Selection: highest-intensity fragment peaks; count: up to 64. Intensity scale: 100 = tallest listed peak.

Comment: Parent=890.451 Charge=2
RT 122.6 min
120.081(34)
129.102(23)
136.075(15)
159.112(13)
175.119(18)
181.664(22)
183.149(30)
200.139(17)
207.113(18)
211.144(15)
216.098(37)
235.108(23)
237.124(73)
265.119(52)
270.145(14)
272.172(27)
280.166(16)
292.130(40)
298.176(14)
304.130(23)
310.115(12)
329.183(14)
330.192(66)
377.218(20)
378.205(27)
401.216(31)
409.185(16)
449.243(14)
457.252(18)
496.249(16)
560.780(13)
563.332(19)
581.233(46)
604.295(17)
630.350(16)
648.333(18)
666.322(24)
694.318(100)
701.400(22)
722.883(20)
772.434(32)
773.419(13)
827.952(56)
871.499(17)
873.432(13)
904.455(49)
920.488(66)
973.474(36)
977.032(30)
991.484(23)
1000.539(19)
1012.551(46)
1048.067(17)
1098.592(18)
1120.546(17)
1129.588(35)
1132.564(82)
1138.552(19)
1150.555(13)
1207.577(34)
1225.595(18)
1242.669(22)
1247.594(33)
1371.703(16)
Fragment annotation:
- y10, 1132.564
- y8, 920.488
- b3, 292.130
- imm. F, 120.081
- y11, 1247.594
- b2, 235.108
- y5, 563.332
- b6, 648.333
- y1, 175.119
- a2, 207.113
- imm. Y, 136.075
Rank 1: YAGIKDPDEIDVFAAR
Estimated confidence: 90%
Formula: C80H122N20O26; Calculated monoisotopic mass: 1778.8839 Da; Matched intensity: 21%; Cleavages seen: 7 of 15; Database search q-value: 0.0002; Protein: N5-carboxyaminoimidazole ribonucleotide synthase (purK, P9WHL9); Residues: 134-149; Order not shown by the fragments: Y1-A2, I4-K5, P7-D8, E9-D11, V12-A15
Further peaks fit a co-eluting peptide: TYLAMC[Carbamidomethyl]SVEGGMEIEEVAATKPER (3+), giving b2 265.119, b3 378.205, y3 401.216, b4 449.243, y6 701.400, y7 772.434, y8 871.499, y9 1000.539, y10 1129.588, y11 1242.669

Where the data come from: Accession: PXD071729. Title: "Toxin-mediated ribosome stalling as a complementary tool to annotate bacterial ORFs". Organism: Mycobacterium tuberculosis H37Rv. The enzyme used for digestion was trypsin. Analysis was carried out on Orbitrap Eclipse.